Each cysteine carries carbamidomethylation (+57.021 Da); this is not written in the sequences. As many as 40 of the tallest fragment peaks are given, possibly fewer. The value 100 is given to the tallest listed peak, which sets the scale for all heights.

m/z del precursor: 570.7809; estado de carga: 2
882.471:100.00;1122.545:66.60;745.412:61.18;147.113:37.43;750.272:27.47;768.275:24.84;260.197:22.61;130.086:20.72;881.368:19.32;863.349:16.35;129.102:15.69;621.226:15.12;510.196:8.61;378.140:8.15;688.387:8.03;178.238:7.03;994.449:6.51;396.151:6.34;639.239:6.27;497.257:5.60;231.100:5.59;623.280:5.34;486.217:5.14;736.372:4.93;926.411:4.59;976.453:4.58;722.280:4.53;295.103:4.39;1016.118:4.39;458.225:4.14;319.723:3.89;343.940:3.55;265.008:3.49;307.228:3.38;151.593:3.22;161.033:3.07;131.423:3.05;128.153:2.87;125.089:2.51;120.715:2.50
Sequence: EEHGADELLK (prob. 0.99)
PTMs: none; Elemental formula: C48H77N13O19; Calculated mass: 1139.5459 Da; Observed mass: 1139.547 Da; Cleavage: one end was not made by the enzyme; Residues whose order the peaks leave open: A5-D6
What each peak is:
882.471:100.00 (y8);1122.545:66.60 (?);745.412:61.18 (y7);147.113:37.43 (y1);750.272:27.47 (b7-H2O);768.275:24.84 (b7);260.197:22.61 (y2);130.086:20.72 (y1-NH3);881.368:19.32 (b8);863.349:16.35 (b8-H2O);129.102:15.69 (y1-H2O);621.226:15.12 (b6-H2O);510.196:8.61 (?);378.140:8.15 (b3-H2O);688.387:8.03 (y6);178.238:7.03 (?);994.449:6.51 (b9);396.151:6.34 (b3);639.239:6.27 (b6);497.257:5.60 (y9-H2O²⁺);231.100:5.59 (a2);623.280:5.34 (?);486.217:5.14 (?);736.372:4.93 (?);926.411:4.59 (?);976.453:4.58 (?);722.280:4.53 (?);295.103:4.39 (?);1016.118:4.39 (?);458.225:4.14 (?);319.723:3.89 (?);343.940:3.55 (?);265.008:3.49 (?);307.228:3.38 (?);151.593:3.22 (?);161.033:3.07 (?);131.423:3.05 (?);128.153:2.87 (?);125.089:2.51 (?);120.715:2.50 (?)

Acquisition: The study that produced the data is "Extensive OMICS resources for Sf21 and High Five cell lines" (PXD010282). The study's record names Spodoptera frugiperda and Trichoplusia ni. Recorded for this sample: strain: High Five; material: cells; extract: tryptic peptides, high pH reversed-phase prefractionated; method: MaxQuant Andromeda peak list, HCD FTMS. The proteins were cleaved with trypsin. Fragment m/z values are singly charged equivalents where a charge could be assigned, and as recorded otherwise.